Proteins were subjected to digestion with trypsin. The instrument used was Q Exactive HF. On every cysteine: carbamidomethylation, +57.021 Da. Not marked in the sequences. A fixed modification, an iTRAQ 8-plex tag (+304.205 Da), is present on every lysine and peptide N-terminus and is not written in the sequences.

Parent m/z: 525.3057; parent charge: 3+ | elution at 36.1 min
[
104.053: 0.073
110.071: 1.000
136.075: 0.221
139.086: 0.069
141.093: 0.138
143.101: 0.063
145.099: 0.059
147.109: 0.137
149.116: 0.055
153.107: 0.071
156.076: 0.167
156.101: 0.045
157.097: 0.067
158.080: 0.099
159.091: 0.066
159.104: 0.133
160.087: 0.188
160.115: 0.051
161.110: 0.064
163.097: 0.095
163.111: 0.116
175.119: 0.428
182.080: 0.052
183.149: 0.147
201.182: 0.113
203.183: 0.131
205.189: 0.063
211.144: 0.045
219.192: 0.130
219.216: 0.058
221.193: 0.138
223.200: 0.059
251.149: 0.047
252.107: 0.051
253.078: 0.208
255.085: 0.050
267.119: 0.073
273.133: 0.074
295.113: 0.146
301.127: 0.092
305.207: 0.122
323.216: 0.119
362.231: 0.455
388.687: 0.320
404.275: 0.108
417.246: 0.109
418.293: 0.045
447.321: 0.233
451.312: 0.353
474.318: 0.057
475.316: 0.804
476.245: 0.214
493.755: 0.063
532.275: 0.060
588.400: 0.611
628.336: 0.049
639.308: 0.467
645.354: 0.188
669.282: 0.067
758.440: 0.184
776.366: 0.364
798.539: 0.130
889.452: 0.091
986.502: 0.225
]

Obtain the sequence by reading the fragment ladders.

For precursor m/z 525.3057 and charge 3+: neutral mass 1572.895 Da.

y ladder from the C-terminus, baseline water + proton = 19.018:
y1 175.119: +156.101 = R
y? 476.245: +301.126 = possibly D + W (order not shown)
y? 639.308: +163.063 = Y
y? 776.366: +137.058 = H
y? 889.452: +113.086 = L/I
y? 986.502: +97.050 = P
Interval from the last y ion to the full peptide (MH+): 587.40 = residues left unassigned

Beginning at a proton (1.007), read the b ions from the N-terminus:
b1 362.231: +361.224 = G with the terminal +304.21
b2 475.316: +113.085 = L/I
b3 588.400: +113.084 = L/I
b5 798.539: +210.139 = possibly L/I + P (order not shown)

Reading, N- to C-terminus: GLLPLHY<301.126>R (unresolved stretches are given as masses). L stands for leucine or isoleucine, which have the same mass.

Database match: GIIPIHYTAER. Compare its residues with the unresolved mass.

TAE weighs 301.127, for the gap of 301.126.
Whole peptide: calculated 1572.893 Da, measured 1572.895.

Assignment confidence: 99%
Labelled peaks: 110.071 is imm H; 136.075 is imm Y; 175.119 is y1; 183.149 is internal IP-CO; 211.144 is internal IP; 251.149 is internal IH; 273.133 is internal HY-CO; 301.127 is internal HY; 362.231 is b1; 388.687 is y6++; 447.321 is a2; 475.316 is b2; 476.245 is y4; 493.755 is y8++; 588.400 is b3; 639.308 is y5; 776.366 is y6; 798.539 is b5; 889.452 is y7; 986.502 is y8